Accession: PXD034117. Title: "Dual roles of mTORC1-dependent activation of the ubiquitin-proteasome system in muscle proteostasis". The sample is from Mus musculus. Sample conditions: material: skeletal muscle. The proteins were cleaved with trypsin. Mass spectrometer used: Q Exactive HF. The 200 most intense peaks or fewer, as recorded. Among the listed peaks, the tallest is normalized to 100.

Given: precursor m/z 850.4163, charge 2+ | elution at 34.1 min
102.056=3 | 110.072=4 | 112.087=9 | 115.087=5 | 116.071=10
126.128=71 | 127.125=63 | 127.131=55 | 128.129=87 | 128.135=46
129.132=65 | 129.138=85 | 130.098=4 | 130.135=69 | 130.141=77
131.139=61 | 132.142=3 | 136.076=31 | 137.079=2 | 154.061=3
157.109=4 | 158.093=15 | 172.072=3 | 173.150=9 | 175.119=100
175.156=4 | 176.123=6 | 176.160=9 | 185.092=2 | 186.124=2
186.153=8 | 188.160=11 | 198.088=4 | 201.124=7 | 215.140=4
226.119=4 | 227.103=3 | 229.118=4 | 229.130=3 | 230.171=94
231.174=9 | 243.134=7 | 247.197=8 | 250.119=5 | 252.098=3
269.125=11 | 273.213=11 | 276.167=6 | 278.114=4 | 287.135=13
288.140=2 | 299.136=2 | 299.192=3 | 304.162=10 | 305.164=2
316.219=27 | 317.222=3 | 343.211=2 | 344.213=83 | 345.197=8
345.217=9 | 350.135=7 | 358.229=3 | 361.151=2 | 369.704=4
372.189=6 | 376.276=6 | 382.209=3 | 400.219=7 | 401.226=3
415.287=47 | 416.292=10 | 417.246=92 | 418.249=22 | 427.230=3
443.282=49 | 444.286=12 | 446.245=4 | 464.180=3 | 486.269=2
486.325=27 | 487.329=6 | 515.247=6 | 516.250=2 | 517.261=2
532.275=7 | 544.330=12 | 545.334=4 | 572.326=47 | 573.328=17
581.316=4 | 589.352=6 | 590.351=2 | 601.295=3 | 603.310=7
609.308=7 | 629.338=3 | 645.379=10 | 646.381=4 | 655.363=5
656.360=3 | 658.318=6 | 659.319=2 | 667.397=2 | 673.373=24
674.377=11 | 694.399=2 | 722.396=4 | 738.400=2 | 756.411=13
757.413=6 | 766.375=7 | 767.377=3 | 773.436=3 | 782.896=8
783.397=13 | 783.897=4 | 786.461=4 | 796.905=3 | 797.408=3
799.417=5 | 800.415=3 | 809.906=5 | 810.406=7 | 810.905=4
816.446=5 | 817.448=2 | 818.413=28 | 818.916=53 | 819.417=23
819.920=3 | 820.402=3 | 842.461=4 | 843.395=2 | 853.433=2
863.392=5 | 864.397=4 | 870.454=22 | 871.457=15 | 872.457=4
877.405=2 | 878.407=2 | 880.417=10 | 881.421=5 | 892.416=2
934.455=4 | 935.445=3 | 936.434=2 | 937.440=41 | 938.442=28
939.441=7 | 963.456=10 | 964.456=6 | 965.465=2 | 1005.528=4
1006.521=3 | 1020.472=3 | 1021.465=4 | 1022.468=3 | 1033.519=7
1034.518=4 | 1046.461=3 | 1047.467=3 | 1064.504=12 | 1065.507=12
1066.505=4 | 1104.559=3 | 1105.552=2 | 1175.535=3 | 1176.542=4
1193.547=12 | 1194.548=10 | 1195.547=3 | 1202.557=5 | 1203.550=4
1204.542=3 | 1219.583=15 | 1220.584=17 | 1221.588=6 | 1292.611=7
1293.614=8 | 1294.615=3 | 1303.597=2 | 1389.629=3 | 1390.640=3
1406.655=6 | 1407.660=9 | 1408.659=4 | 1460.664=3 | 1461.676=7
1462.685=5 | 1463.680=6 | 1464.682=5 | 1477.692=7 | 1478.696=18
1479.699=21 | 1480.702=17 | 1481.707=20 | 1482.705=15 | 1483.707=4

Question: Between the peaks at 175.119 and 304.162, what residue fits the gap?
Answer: Gap of 129.043 observed, consistent with residue mass 129.043 for glutamate (E).

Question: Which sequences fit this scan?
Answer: [TMT6plex]-NVETM[Oxidation]NYADIER
How sure: 99%
Alternative assignments: n/a

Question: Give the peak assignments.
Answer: y1 (175.119) | y2 (304.162) | y3 (417.246) | y4 (532.275) | y5 (603.310) | y6 (766.375) | y7 (880.417) | b1 (344.213) | b2 (443.282) | b3 (572.326) | b4 (673.373) | b5 (820.402) | b6 (934.455) | y1-H2O (157.109) | y1-NH3 (158.093) | y2-NH3 (287.135) | y3-NH3 (400.219) | y4-NH3 (515.247) | y7-NH3 (863.392) | y8-CH4SO (963.456) | y9-CH4SO (1064.504) | y10-CH4SO (1193.547) | y11-CH4SO (1292.611) | b4-H2O (655.363) | b5-CH4SO (756.411) | b6-CH4SO (870.454) | b7-CH4SO (1033.519) | b8-CH4SO (1104.559) | b9-CH4SO (1219.583) | a1 (316.219) | a2 (415.287) | a3 (544.330) | a4 (645.379) | prec-CH4SO++ (818.413) | VE-CO internal (201.124) | IE-CO internal (215.140) | VE internal (229.118) | IE internal (243.134) | NY-CO internal (250.119) | NY internal (278.114) | YAD internal (350.135) | NYAD internal (464.180) | imm(E) (102.056) | imm(R-NH3) (112.087) | imm(Y) (136.076) | intact tag (230.171) | reporter ion (126.128) | reporter ion (127.125) | reporter ion (127.131) | reporter ion (128.129) | reporter ion (128.135) | reporter ion (129.132) | reporter ion (129.138) | reporter ion (130.135) | reporter ion (130.141) | reporter ion (131.139) | reporter ion iso1 (132.142) | imm(Y) iso1 (137.079) | y1 iso1 (176.123) | intact tag iso1 (231.174) | y2-NH3 iso1 (288.140) | y2 iso1 (305.164) | a1 iso1 (317.222) | b1 iso1 (345.217) | y3-NH3 iso1 (401.226) | a2 iso1 (416.292) | y3 iso1 (418.249) | b2 iso1 (444.286) | y4-NH3 iso1 (516.250) | a3 iso1 (545.334) | b3 iso1 (573.328) | a4 iso1 (646.381) | b4-H2O iso1 (656.360) | b4 iso1 (674.377) | b5-CH4SO iso1 (757.413) | y6 iso1 (767.377) | prec-CH4SO++ iso1 (818.916) | prec-CH4SO++ iso2 (819.417) | prec-CH4SO++ iso3 (819.920) | y7-NH3 iso1 (864.397) | b6-CH4SO iso1 (871.457) | b6-CH4SO iso2 (872.457) | y7 iso1 (881.421) | y8-CH4SO iso1 (964.456) | y8-CH4SO iso2 (965.465) | b7-CH4SO iso1 (1034.518) | y9-CH4SO iso1 (1065.507) | y9-CH4SO iso2 (1066.505) | y10-CH4SO iso1 (1194.548) | y10-CH4SO iso2 (1195.547) | b9-CH4SO iso1 (1220.584) | b9-CH4SO iso2 (1221.588) | y11-CH4SO iso1 (1293.614) | y11-CH4SO iso2 (1294.615)

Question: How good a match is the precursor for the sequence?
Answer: Theoretical m/z = 850.4116, thus error = +5.6 ppm.